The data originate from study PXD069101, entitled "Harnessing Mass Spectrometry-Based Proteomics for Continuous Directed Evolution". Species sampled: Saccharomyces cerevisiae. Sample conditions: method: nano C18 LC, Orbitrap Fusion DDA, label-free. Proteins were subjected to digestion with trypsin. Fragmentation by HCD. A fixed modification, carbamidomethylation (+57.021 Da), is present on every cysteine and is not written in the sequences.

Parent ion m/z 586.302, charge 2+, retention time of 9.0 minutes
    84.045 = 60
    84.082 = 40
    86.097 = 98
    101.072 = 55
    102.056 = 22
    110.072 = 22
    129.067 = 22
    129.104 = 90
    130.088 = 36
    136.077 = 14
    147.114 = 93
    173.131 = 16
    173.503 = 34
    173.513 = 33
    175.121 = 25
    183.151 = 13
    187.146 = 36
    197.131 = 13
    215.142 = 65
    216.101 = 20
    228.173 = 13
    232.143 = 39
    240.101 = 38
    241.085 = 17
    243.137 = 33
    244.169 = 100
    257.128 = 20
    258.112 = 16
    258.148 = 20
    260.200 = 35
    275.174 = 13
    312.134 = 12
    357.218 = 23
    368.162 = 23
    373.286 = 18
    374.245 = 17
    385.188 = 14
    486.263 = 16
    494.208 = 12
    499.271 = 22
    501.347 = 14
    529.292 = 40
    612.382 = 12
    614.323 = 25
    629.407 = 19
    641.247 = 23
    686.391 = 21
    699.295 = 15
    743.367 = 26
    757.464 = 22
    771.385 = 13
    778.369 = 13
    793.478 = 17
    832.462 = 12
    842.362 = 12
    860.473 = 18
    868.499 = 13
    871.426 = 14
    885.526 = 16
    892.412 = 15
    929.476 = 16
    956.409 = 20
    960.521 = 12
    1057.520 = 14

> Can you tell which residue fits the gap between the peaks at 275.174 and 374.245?
The observed gap, 99.071, agrees with the residue mass of valine (V), 99.068.

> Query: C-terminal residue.
Lysine, K.

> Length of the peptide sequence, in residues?
10 residues long.

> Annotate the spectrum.
147.114 → y1
275.174 → y2
374.245 → y3
860.473 → y7
499.271 → y8++
312.134 → b3
699.295 → b6
129.104 → y1-H2O
130.088 → y1-NH3
258.148 → y2-NH3
357.218 → y3-NH3
84.045 → immonium Q-NH3
84.082 → immonium K-NH3
101.072 → immonium Q
110.072 → immonium H

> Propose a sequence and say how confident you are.
SSHSNWVVQK, 99%